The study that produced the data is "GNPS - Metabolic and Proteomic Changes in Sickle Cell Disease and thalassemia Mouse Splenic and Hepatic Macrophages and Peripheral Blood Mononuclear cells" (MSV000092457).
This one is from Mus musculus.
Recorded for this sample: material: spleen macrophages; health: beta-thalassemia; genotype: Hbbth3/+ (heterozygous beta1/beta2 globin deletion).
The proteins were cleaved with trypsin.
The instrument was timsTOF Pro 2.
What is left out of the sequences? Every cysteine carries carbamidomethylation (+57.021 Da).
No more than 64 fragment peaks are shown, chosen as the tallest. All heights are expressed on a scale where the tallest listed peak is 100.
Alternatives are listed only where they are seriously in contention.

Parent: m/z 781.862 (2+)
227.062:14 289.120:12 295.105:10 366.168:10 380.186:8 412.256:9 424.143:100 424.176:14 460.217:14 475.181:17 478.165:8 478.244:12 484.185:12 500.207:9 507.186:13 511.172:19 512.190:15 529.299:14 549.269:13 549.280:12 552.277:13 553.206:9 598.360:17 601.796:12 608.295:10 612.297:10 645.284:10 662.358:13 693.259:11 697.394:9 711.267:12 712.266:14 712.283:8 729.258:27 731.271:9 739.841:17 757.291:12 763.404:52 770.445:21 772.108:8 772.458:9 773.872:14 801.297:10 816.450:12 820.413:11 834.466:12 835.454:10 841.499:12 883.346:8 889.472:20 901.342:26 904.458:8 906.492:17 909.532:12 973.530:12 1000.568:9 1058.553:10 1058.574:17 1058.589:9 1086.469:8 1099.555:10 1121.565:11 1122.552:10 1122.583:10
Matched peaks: b4-H2O = 295.105, b5-H2O = 424.143, y4 = 478.244, b6-H2O = 511.172, y5 = 549.280, y11-H2O²⁺ = 552.277, y6-CH4SO = 598.360, y6 = 662.358, b8-H2O = 711.267, b8 = 729.258, y7 = 763.404, y8-CH4SO = 770.445, y8-H2O = 816.450, y8 = 834.466, b10-H2O = 883.346, b10 = 901.342, y11 = 1121.565
Assignment: (-17.03)-QGGSESEAATLAM(+15.99)VGR
Confidence: high
Mods: cyclisation to pyroglutamate on the N-terminus and oxidation on M13
Theoretical neutral mass: 1561.7042 Da
Share of listed intensity explained: 41%
Bonds covered: 6 of 15
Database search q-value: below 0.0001
Protein: Rho GTPase-activating protein 45 (Arhgap45, Q3TBD2)
Residues: 872-887
Organism: Mus musculus
Observed mass: 1561.709 Da
Order not shown by the fragments: Q1-E5, S6-A8, M13-R16